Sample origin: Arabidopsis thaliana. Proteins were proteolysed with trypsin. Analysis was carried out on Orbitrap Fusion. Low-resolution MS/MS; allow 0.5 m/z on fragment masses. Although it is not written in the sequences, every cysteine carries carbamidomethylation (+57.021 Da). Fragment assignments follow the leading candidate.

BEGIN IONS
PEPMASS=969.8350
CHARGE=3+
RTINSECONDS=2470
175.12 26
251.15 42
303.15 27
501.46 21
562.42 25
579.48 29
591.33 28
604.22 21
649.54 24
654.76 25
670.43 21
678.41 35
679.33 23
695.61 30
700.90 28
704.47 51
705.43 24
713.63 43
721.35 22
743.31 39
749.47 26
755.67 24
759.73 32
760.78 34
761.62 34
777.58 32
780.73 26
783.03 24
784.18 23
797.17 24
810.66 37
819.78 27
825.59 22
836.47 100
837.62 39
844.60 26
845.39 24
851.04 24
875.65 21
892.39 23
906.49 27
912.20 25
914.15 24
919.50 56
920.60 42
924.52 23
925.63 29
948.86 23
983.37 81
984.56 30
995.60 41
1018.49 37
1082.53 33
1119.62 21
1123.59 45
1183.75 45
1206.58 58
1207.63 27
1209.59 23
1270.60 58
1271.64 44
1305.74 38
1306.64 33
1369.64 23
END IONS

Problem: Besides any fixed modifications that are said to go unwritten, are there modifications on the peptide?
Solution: Yes; oxidation on M19.

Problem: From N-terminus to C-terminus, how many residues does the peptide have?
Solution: 27 amino acid residues.

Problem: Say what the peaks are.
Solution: 175.12 = y1, 251.15 = b2, 562.42 = b10^2+, 579.48 = b5, 591.33 = y5, 678.41 = y6, 704.47 = b13-H2O^2+, 713.63 = b13^2+, 749.47 = y7, 777.58 = b7, 810.66 = b15-H2O^2+, 819.78 = b15^2+, 836.47 = y8, 837.62 = y8 13C, 906.49 = b8-H2O, 924.52 = b8, 983.37 = y9, 984.56 = y9 13C, 995.60 = b9, 1082.53 = y10, 1123.59 = b10, 1183.75 = y11, 1209.59 = b23^2+, 1270.60 = y12, 1271.64 = y12 13C, 1369.64 = y13

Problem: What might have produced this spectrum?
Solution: LHLTNPTFAQTNSLVSTVM[Oxidation]SASTTTLR, probability 0.99

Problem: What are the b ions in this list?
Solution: b2, b5, b7, b8, b9, b10, b13, b15 and b23.

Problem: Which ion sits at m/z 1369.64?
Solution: The peak at m/z 1369.64 is the ion y13, which here means the last 13 residues (VSTVMSASTTTLR), charge 1+.

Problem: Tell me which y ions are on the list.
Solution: y1, y5, y6, y7, y8, y9, y10, y11, y12 and y13.

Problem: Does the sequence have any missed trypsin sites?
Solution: None present.